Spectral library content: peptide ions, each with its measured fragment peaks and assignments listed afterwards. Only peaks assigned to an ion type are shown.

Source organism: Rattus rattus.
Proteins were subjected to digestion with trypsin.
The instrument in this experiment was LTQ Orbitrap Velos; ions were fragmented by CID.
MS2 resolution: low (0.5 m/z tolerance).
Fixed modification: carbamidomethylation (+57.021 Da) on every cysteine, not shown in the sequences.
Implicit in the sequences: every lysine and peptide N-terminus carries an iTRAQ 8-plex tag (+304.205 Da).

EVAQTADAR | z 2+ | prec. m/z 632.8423
1091.77 → 14 b8 13C | 1090.75 → 30 b8 | 1020.58 → 371 b7 13C | 1019.58 → 999 b7 | 1002.56 → 30 b7-NH3
1001.65 → 27 b7-H2O | 904.71 → 26 b6 | 887.71 → 14 b6-H2O 13C | 886.55 → 23 b6-H2O | 833.54 → 45 b5
832.55 → 111 y8 13C | 831.53 → 403 y8 | 733.48 → 130 y7 13C | 732.47 → 390 y7 | 662.45 → 19 y6 13C
661.39 → 60 y6 | 644.32 → 28 y6-NH3 | 605.56 → 33 b3 13C | 604.49 → 135 b3 | 533.34 → 248 y5 or b2
505.35 → 39 a2 | 435.41 → 45 b1 13C | 434.34 → 439 b1 | 406.37 → 27 a1 | 361.32 → 20 y3
246.20 → 779 y2 | 229.17 → 56 y2-NH3
ID confidence: 99%

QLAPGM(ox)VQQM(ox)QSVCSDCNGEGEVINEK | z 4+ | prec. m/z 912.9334
1420.83 → 28 b10 | 1278.66 → 32 y9 | 1274.67 → 30 b9 13C | 1273.72 → 75 b9 | 1252.77 → 27 y19^2+
1146.69 → 83 b8 13C | 1145.63 → 157 b8 | 1093.68 → 67 y7 13C | 1092.69 → 135 y7 | 1035.73 → 27 y6
1017.68 → 142 b7 | 958.21 → 150 y14^2+ | 919.60 → 32 b6 13C | 918.60 → 71 b6 | 859.24 → 83 b13-H2O^2+
818.71 → 88 b12^2+ | 808.61 → 194 y4 13C | 807.59 → 500 y4 | 790.54 → 66 y4-NH3 | 789.56 → 28 y4-H2O
771.58 → 31 b5 | 711.16 → 85 b10^2+ | 695.49 → 163 y3 13C | 694.50 → 534 y3 | 677.47 → 59 y3-NH3
618.44 → 256 b3 13C | 617.45 → 999 b3 | 581.50 → 33 y2 13C | 580.44 → 115 y2 | 562.39 → 50 y2-H2O
547.42 → 62 b2 13C | 546.41 → 307 b2 | 452.40 → 52 y1 13C | 451.42 → 213 y1 | 433.37 → 205 b1
ID confidence: 99%

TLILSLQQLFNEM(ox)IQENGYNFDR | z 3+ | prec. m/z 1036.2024
1706.02 → 150 b12 13C | 1705.01 → 315 b12 | 1645.79 → 176 y13 | 1576.94 → 155 b11 13C | 1575.94 → 178 b11
1467.01 → 280 b22^2+ | 1462.87 → 507 b10 13C | 1461.88 → 729 b10 | 1409.61 → 528 b21^2+ | 1403.66 → 196 y11 13C
1402.67 → 238 y11 | 1351.53 → 324 y22^2+ | 1336.09 → 183 b20^2+ | 1315.85 → 419 b9 13C | 1314.87 → 773 b9
1278.91 → 912 b19^2+ | 1256.60 → 176 y10 13C | 1255.50 → 346 y10 | 1202.82 → 193 b8 13C | 1201.80 → 516 b8
1143.68 → 552 y9 13C | 1142.49 → 999 y9 | 1124.54 → 218 y9-H2O | 1111.84 → 920 b16^2+ | 1074.77 → 253 b7 13C
1073.83 → 432 b7 | 1014.45 → 250 y8 | 1008.67 → 147 y16-H2O^2+ | 996.47 → 412 y8-H2O | 982.95 → 455 b14^2+
946.71 → 146 b6 13C | 945.71 → 406 b6 | 926.72 → 244 b13^2+ | 896.88 → 139 y14^2+ | 886.52 → 304 y7 13C
885.50 → 985 y7 | 868.44 → 189 y7-NH3 | 853.34 → 775 b12^2+ | 832.65 → 132 b5 | 772.43 → 238 y6 13C
771.39 → 786 y6 | 746.59 → 160 b4 13C | 745.67 → 501 b4 | 714.46 → 223 y5 | 632.51 → 464 b3
551.27 → 679 y4 | 519.43 → 179 b2 | 501.31 → 150 b2-H2O | 437.26 → 311 y3
ID confidence: 90%

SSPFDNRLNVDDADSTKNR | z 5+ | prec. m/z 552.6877
833.18 → 191 b12^2+ | 728.86 → 279 y16^3+ | 718.22 → 200 b10^2+ | 679.99 → 785 y15^3+ | 668.52 → 362 b9^2+
663.52 → 520 y9^2+ | 641.63 → 229 y14^3+ | 605.97 → 574 y8^2+ | 512.70 → 353 y6^2+ | 480.24 → 122 b2 13C
479.25 → 999 b2 | 462.46 → 142 b2-H2O 13C | 461.35 → 360 b2-H2O | 455.42 → 324 y5^2+ | 451.37 → 140 a2
392.37 → 140 b1 | 175.12 → 98 y1
ID confidence: 98%

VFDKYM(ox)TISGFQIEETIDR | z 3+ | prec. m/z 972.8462
1509.69 → 166 y13 13C | 1508.73 → 168 y13 | 1371.94 → 253 b18^2+ | 1362.80 → 100 b18-H2O^2+ | 1295.61 → 557 y11 13C
1294.60 → 999 y11 | 1257.38 → 500 y18^2+ | 1208.60 → 360 y10 13C | 1207.62 → 653 y10 | 1151.66 → 219 y9 13C
1150.63 → 239 y9 | 1126.38 → 527 y16^2+ | 1004.54 → 172 y8 13C | 1003.58 → 220 y8 | 986.53 → 128 y8-NH3
985.52 → 103 y8-H2O | 876.55 → 162 y7 13C | 875.54 → 443 y7 | 855.71 → 171 b9^2+ | 763.47 → 112 y6 13C
762.47 → 351 y6 | 667.42 → 242 b3 13C | 666.44 → 755 b3 | 633.37 → 167 y5 | 631.48 → 248 b5^2+
549.98 → 128 b4^2+ | 504.36 → 194 y4 | 404.35 → 510 b1 | 376.32 → 93 a1
ID confidence: 99%

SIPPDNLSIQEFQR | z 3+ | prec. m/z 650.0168
1128.64 → 57 b8 | 1042.64 → 67 b7 13C | 1041.58 → 105 b7 | 929.55 → 68 b6 13C | 928.47 → 195 b6
908.55 → 207 y7 13C | 907.58 → 481 y7 | 887.77 → 133 b13^2+ | 823.71 → 114 b12^2+ | 821.61 → 140 y6 13C
820.52 → 275 y6 | 814.67 → 86 b12-H2O^2+ or b5 | 803.51 → 51 y6-NH3 | 750.17 → 354 b11^2+ | 722.64 → 577 y12^2+
708.45 → 257 y5 13C | 707.43 → 873 y5 | 690.43 → 105 y5-NH3 | 689.40 → 60 y5-H2O | 612.42 → 239 b9-H2O^2+
580.37 → 159 y4 13C | 579.38 → 394 y4 | 564.74 → 144 b8^2+ | 556.01 → 305 b8-H2O^2+ | 521.33 → 631 b7^2+
510.99 → 36 y8^2+ | 506.39 → 140 b2 13C | 505.41 → 999 b2 | 488.41 → 41 b2-H2O 13C | 487.40 → 210 b2-H2O
477.41 → 40 a2 | 454.53 → 81 y7^2+ | 450.36 → 255 y3 | 392.35 → 69 b1 | 303.29 → 88 y2
ID confidence: 99%